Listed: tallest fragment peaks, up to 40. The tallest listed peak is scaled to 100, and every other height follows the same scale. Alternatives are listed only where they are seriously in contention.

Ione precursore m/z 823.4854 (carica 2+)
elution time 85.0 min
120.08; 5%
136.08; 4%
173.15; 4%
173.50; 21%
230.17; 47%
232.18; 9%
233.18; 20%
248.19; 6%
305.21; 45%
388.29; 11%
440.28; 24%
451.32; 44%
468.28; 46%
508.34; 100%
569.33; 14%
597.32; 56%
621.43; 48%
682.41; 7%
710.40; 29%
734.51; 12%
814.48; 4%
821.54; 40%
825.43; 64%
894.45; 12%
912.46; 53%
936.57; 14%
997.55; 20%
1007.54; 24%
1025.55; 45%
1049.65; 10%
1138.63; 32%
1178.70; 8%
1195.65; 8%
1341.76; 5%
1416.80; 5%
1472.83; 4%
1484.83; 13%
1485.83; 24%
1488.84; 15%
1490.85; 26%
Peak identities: 451.32 y1; 508.34 y2; 621.43 y3; 734.51 y4; 821.54 y5; 936.57 y6; 1049.65 y7; 1178.70 y8; 468.28 b1; 597.32 b2; 710.40 b3; 825.43 b4; 912.46 b5; 1025.55 b6; 1138.63 b7; 1195.65 b8; 894.45 b5-H2O; 1007.54 b6-H2O; 440.28 a1; 569.33 a2; 682.41 a3; 997.55 a6; 814.48 precursor-H2O++; 136.08 immonium Y; 305.21 whole tag
Best hit: [TMTpro]-YEIDSLIGK[TMTpro], firm
Modified residues: a TMTpro tag on the N-terminus and a TMTpro tag on K9 | Elemental formula: C63[13C]14H126N12[15N]4O22 | Theoretical neutral mass: 1644.9584 Da | Error: -1.3 ppm | Matched intensity: 78% | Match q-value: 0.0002 | Order not shown by the fragments: none

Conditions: Sample source (organism): Rattus norvegicus. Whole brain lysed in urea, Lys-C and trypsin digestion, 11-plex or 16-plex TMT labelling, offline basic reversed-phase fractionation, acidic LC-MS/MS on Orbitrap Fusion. Enzyme used for proteolysis: trypsin. Mass spectrometer: Orbitrap Fusion. Fragmentation method: HCD.